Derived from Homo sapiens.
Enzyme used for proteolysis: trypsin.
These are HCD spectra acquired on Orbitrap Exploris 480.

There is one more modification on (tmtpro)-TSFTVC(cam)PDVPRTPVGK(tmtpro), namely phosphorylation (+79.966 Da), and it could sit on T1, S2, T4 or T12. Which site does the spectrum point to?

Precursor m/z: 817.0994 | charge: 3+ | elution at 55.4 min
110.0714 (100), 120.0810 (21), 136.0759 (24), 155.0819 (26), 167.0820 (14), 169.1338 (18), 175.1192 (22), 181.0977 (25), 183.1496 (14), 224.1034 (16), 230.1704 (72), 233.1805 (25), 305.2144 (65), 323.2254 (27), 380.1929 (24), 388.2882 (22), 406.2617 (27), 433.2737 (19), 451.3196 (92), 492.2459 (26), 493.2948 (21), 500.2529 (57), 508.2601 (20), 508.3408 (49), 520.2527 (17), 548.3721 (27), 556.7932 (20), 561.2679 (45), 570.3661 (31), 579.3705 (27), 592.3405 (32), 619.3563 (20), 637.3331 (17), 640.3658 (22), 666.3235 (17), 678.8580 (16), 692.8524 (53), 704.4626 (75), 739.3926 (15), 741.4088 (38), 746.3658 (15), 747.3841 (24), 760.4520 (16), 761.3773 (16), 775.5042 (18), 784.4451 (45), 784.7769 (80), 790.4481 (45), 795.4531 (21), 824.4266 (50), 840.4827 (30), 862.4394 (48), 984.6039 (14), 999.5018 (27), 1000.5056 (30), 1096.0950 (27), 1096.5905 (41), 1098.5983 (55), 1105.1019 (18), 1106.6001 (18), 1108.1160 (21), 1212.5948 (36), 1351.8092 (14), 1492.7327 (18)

The site is T12, and the peptide is written (tmtpro)-TSFTVC(cam)PDVPRT(ph)PVGK(tmtpro). The site that agrees with b4 at 741.4088, b5 at 840.4827 and b8 at 1212.5948 is T12 and not T4. T12 accounts for b4 at 741.4088, b5 at 840.4827 and b8 at 1212.5948, which S2 cannot do. Fits T12, not T1: b4 at 741.4088, b5 at 840.4827 and b8 at 1212.5948.

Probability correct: 0.99
What each peak is:
120.0810: imm(F)
305.2144: intact tag
406.2617: b1
451.3196: y1
493.2948: b2
508.3408: y2
570.3661: y8-H3PO4²⁺
619.3563: y8²⁺
640.3658: b3
704.4626: y4
741.4088: b4
784.4451: p-H3PO4³⁺
784.7769: p-H3PO4³⁺ isotope
824.4266: b12-H3PO4²⁺
840.4827: b5
1000.5056: b6
1212.5948: b8
1351.8092: y10-H3PO4